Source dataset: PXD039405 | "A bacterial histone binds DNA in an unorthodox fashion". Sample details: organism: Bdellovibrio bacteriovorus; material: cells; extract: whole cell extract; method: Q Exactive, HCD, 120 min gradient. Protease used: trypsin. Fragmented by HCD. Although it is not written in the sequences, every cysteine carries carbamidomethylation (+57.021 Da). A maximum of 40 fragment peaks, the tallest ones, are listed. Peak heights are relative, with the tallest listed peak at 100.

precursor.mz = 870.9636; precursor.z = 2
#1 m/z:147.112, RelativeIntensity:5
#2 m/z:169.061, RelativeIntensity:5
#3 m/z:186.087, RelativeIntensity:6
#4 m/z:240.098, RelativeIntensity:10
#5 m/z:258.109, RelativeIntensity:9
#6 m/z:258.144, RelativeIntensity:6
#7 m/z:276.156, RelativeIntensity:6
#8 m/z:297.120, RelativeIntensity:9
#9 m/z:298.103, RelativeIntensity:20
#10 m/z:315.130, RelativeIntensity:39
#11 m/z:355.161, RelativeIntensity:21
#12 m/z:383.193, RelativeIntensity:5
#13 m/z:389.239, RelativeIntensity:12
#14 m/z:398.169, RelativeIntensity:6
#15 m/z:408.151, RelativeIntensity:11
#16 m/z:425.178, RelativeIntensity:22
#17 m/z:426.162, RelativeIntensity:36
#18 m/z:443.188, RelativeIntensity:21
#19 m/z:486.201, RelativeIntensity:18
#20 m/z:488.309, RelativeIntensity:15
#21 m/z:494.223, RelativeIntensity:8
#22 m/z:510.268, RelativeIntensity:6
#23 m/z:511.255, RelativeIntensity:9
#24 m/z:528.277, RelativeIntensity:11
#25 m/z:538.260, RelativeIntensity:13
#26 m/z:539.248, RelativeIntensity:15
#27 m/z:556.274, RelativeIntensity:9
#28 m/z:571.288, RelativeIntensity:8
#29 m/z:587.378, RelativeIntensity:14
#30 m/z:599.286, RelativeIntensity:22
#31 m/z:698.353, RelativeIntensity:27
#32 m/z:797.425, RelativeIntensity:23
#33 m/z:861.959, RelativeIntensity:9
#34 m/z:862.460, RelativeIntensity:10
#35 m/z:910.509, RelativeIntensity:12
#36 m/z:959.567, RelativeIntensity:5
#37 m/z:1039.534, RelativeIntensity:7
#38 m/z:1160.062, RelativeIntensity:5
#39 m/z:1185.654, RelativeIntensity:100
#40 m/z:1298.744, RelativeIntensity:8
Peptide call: QGEQIPEQMIVVLEK
Assignment confidence: 99%
Modifications: none
Elemental formula: C76H129N19O25S
Calculated monoisotopic mass: 1739.9128 Da
Mass error: -0.1 ppm
Intensity explained: 83%
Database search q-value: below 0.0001
Precursor neutral mass: 1739.913 Da
Annotation:
1185.654  y10
315.130  b3
426.162  b4-NH3
698.353  int. PEQMIV
599.286  int. PEQMI
425.178  b4-H2O
355.161  int. PEQ
443.188  b4
298.103  b3-NH3
486.201  int. PEQM
488.309  y4
539.248  b5-NH3
587.378  y5
538.260  b5-H2O
389.239  y3
528.277  a5
240.098  int. EQ-H2O
862.460  p-NH3^2+
556.274  b5
258.109  int. EQ
297.120  b3-H2O
861.959  p-H2O^2+
1298.744  y11
186.087  b2
258.144  y2-H2O
276.156  y2
169.061  b2-NH3
959.567  y8
147.112  y1